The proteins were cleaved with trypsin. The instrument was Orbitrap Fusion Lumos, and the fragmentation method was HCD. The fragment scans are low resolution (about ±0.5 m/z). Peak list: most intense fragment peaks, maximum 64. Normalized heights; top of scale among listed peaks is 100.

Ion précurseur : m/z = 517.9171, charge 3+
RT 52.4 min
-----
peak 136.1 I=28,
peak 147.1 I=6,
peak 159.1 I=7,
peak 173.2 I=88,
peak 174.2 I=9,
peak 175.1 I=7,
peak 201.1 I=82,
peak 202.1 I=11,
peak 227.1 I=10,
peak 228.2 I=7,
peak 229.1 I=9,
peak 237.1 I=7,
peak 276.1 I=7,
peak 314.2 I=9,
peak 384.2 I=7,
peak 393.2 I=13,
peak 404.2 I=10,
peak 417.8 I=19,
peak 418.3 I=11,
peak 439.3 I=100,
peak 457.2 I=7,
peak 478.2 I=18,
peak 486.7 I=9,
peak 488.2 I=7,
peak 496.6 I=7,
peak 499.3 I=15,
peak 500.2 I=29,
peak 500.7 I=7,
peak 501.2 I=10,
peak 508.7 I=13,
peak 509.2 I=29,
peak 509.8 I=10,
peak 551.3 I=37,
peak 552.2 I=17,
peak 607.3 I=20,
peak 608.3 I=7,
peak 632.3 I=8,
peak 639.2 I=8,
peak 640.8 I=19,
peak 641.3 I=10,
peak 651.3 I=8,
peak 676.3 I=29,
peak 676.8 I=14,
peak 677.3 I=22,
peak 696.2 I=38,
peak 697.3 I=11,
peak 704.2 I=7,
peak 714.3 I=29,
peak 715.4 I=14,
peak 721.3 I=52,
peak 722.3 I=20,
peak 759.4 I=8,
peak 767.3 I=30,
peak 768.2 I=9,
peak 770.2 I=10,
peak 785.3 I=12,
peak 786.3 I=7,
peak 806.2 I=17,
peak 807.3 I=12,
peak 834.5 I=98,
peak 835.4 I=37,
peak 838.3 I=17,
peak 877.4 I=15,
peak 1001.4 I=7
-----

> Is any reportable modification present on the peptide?
Yes, list oxidation on M11.

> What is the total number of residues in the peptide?
A total of 14 residues.

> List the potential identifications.
KEPPVYAAGSM[Oxidation]EEK 99%

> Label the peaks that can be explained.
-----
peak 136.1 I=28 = immonium Y,
peak 147.1 I=6 = y1,
peak 159.1 I=7 = ?,
peak 173.2 I=88 = ?,
peak 174.2 I=9 = ?,
peak 175.1 I=7 = ?,
peak 201.1 I=82 = ?,
peak 202.1 I=11 = ?,
peak 227.1 I=10 = ?,
peak 228.2 I=7 = ?,
peak 229.1 I=9 = ?,
peak 237.1 I=7 = ?,
peak 276.1 I=7 = y2,
peak 314.2 I=9 = ?,
peak 384.2 I=7 = ?,
peak 393.2 I=13 = b7²⁺,
peak 404.2 I=10 = ?,
peak 417.8 I=19 = ?,
peak 418.3 I=11 = ?,
peak 439.3 I=100 = ?,
peak 457.2 I=7 = b9²⁺,
peak 478.2 I=18 = ?,
peak 486.7 I=9 = ?,
peak 488.2 I=7 = ?,
peak 496.6 I=7 = ?,
peak 499.3 I=15 = ?,
peak 500.2 I=29 = ?,
peak 500.7 I=7 = b10²⁺,
peak 501.2 I=10 = ?,
peak 508.7 I=13 = ?,
peak 509.2 I=29 = ?,
peak 509.8 I=10 = ?,
peak 551.3 I=37 = b5,
peak 552.2 I=17 = y4,
peak 607.3 I=20 = ?,
peak 608.3 I=7 = ?,
peak 632.3 I=8 = ?,
peak 639.2 I=8 = ?,
peak 640.8 I=19 = ?,
peak 641.3 I=10 = ?,
peak 651.3 I=8 = ?,
peak 676.3 I=29 = ?,
peak 676.8 I=14 = ?,
peak 677.3 I=22 = ?,
peak 696.2 I=38 = y6,
peak 697.3 I=11 = ?,
peak 704.2 I=7 = ?,
peak 714.3 I=29 = b6,
peak 715.4 I=14 = b6 13C,
peak 721.3 I=52 = ?,
peak 722.3 I=20 = ?,
peak 759.4 I=8 = ?,
peak 767.3 I=30 = y7,
peak 768.2 I=9 = y7 13C,
peak 770.2 I=10 = ?,
peak 785.3 I=12 = b7,
peak 786.3 I=7 = b7 13C,
peak 806.2 I=17 = ?,
peak 807.3 I=12 = ?,
peak 834.5 I=98 = ?,
peak 835.4 I=37 = ?,
peak 838.3 I=17 = y8,
peak 877.4 I=15 = ?,
peak 1001.4 I=7 = y9
-----

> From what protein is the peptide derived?
Zinc finger protein 512 (Znf512, Q69Z99), residues 148 to 161; it is shared, with other genes numbering 1.

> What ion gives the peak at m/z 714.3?
For m/z 714.3, the assignment is b6: the first 6 residues (KEPPVY), charge 1+.

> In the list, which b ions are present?
b5, b6, b7, b9 and b10.

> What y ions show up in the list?
y1, y2, y4, y6, y7, y8 and y9.